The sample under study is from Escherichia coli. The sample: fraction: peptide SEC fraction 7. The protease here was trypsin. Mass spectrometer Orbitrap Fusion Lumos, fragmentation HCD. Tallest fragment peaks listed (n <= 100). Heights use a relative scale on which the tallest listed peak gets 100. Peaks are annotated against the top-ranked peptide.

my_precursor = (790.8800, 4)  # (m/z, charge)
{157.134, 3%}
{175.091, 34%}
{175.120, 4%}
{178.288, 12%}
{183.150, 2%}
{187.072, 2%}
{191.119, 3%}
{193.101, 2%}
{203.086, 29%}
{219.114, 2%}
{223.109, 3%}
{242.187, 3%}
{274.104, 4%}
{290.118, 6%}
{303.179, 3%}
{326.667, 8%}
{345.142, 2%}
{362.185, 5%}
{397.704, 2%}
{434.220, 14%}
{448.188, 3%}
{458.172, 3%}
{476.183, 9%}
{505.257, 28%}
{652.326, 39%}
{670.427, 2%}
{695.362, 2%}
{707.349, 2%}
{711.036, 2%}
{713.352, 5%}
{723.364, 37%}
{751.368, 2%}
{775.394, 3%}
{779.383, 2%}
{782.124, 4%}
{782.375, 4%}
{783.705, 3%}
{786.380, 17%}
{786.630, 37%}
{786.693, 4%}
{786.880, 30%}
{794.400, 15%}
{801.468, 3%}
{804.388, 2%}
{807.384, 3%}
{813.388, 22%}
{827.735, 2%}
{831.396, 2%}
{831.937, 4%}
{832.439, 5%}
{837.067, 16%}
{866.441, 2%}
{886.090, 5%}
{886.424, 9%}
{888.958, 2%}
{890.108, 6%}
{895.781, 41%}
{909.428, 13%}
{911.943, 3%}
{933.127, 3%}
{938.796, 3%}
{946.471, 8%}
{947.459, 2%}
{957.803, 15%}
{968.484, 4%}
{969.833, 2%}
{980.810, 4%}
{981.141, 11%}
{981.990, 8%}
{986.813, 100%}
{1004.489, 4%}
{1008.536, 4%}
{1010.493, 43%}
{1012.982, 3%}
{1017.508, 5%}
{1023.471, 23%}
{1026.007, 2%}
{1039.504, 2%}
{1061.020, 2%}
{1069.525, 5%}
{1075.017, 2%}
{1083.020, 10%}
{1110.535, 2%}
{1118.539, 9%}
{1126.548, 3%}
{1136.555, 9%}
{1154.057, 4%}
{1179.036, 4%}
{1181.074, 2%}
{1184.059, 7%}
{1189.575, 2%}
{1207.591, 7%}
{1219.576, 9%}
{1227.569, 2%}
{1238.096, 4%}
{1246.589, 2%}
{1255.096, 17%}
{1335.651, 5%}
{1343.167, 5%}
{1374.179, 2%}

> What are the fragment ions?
[(175.120, "y1 +R"), (303.179, "y2 +Q"), (434.220, "y3 +M"), (505.257, "y4 +A"), (652.326, "y5 +F"), (326.667, "y5^2"), (723.364, "y6 +A"), (362.185, "y6^2"), (794.400, "y7 +A"), (397.704, "y7^2"), (909.428, "y8 +D"), (1023.471, "y9 +N"), (1136.555, "y10 +L"), (1207.591, "y11 +A"), (1335.651, "y12 +Q"), (866.441, "y15^2 +PWL"), (1008.536, "y17^2 +RK"), (711.036, "y18^3 +D"), (1181.074, "y20^2 +DD"), (1238.096, "y21^2 +N"), (1343.167, "y23^2 +PL"), (895.781, "y23^3"), (938.796, "y24^3 +E"), (957.803, "y25^3 +G"), (986.813, "y26^3 +S"), (1010.493, "y27^3 +A"), (203.086, "b2 +MA"), (290.118, "b3 +S"), (476.183, "b5 +GE"), (1012.982, "b18^2"), (1069.525, "b19^2 +L"), (713.352, "b19^3"), (1126.548, "b20^2 +N"), (751.368, "b20^3"), (1184.059, "b21^2 +D"), (1219.576, "b22^2 +A"), (813.388, "b22^3"), (1255.096, "b23^2 +A"), (837.067, "b23^3"), (886.090, "b24^3 +F"), (1118.539, "y10-18"), (1189.575, "y11-18"), (458.172, "b5-18"), (1061.020, "b19-17^2"), (1246.589, "b23-17^2"), (175.091, "a2"), (448.188, "a5"), (786.380, "prec-18^4"), (786.630, "prec-17^4"), (187.072, "internal GE"), (191.119, "internal AF-28"), (219.114, "internal AF"), (274.104, "internal SGE"), (345.142, "internal ASGE"), (786.880, "prec-17^4 M+1"), (886.424, "b24^3 M+1")]

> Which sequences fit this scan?
MASGEPLNDDDRKPWLQALNDAAFAMQR
Chance of being right: 0.99

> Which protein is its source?
Thermoresistant gluconokinase (gntK, P46859), residues 51 to 78.

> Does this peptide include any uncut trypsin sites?
The enzyme failed to cut after R12, giving a count of 1.